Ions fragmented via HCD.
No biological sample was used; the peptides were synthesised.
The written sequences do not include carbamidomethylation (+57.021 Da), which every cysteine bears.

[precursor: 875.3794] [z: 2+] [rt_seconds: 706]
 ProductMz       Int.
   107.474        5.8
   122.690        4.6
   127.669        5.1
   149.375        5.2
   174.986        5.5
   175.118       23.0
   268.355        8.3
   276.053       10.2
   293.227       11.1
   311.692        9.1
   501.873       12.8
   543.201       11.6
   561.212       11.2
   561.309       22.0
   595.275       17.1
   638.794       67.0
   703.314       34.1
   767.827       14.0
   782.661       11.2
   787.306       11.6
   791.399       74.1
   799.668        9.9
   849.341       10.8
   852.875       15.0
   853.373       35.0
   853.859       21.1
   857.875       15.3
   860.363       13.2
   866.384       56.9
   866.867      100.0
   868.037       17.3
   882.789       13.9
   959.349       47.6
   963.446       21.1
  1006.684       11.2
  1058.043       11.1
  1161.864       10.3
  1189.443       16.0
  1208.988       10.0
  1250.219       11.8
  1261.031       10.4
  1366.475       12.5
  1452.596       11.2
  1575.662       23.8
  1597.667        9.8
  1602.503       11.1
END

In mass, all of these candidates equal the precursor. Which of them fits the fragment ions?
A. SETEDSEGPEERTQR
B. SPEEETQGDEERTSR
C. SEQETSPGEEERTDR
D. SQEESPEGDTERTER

SQEESPEGDTERTER, choice D. Tally of matched b and y ions: 2 for A, 2 for B, 4 for C and 13 for D.

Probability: 99%
Marked peaks: y1+ (175.118) | y4+ (561.309) | y6+ (791.399) | y8+ (963.446) | y10++ (595.275) | y11++ (638.794) | y12++ (703.314) | y13++ (767.827) | b5+ (561.212) | b7+ (787.306) | b9+ (959.349) | b11+ (1189.443) | b14+ (1575.662) | b5-H2O+ (543.201) | precursor-H2O++ (866.384) | precursor-NH3++ (866.867)